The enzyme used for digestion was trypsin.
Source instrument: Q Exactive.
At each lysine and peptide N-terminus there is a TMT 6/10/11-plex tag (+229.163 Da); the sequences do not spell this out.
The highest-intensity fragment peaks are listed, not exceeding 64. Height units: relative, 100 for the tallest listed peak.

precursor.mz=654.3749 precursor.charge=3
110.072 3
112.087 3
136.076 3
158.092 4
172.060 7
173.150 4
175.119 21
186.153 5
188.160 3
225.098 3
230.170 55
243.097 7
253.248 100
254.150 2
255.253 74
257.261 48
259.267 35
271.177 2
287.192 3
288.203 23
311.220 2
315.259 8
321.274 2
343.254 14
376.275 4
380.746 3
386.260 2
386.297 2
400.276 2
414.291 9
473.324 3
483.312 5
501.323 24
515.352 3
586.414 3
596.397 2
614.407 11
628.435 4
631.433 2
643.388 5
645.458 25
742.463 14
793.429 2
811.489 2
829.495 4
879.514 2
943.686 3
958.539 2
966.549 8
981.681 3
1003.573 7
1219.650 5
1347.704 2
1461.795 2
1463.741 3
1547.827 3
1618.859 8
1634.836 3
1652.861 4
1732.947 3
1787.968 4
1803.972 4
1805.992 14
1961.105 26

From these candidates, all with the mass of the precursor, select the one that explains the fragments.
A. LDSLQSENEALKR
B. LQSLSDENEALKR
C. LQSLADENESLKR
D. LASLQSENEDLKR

Pick D, LASLQSENEDLKR.

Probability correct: 99%
Annotation: y1 +R 175.119, y3 +LK 645.458, y4^2 +D 380.746, y6 +NE 1003.573, y8 +SE 1219.650, y9 +Q 1347.704, y11 +SL 1547.827, y12 +A 1618.859, b1 +L 343.254, b2 +A 414.291, b3 +S 501.323, b4 +L 614.407, b5 +Q 742.463, b6 +S 829.495, b7 +E 958.539, y1-17 158.092, y2-17 515.352, y3-17 628.435, b3-18 483.312, b4-18 596.397, b6-18 811.489, a1 315.259, a2 386.297, a3 473.324, a4 586.414, precursor 1961.105, Imm-R-17 112.087, whole tag 230.170